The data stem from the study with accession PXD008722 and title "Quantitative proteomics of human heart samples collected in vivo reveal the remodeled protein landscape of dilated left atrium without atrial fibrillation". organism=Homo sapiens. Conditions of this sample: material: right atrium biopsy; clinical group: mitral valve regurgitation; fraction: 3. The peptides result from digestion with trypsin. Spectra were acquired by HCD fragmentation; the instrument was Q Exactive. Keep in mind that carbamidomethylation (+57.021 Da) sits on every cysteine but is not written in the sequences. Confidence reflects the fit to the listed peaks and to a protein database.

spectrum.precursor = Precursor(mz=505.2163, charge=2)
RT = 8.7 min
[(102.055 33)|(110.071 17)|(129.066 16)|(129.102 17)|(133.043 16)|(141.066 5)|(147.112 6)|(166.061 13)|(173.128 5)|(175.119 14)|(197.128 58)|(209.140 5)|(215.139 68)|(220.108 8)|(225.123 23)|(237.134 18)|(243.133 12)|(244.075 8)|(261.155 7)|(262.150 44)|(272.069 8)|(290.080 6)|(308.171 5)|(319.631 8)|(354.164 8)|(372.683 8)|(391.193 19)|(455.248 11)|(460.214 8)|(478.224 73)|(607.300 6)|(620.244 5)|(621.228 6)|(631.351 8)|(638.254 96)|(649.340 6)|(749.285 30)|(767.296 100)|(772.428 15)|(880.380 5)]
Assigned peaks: [(175.119, "y1"), (262.150, "y2"), (391.193, "y3"), (478.224, "y4"), (638.254, "y5"), (319.631, "y5^2"), (767.296, "y6"), (880.380, "y7"), (243.133, "b2"), (460.214, "y4-H2O"), (620.244, "y5-H2O"), (621.228, "y5-NH3"), (749.285, "y6-H2O"), (225.123, "b2-H2O"), (354.164, "b3-H2O"), (102.055, "a1"), (215.139, "a2"), (272.069, "internal EC-H2O"), (290.080, "internal EC"), (133.043, "Imm-C(cam)")]
Rank 1: ELECSESR (prob. 99%)
Mods: only the fixed ones | Elemental formula: C38H64N12O18S | Calculated mass: 1008.4182 Da | Matched intensity: 71% | Source protein: Filamin-A-interacting protein 1 (FILIP1, Q7Z7B0) | Position in protein: 479-486 | Protein's organism: Homo sapiens | Measured neutral mass: 1008.418 Da | Order not fixed by the main ion series: none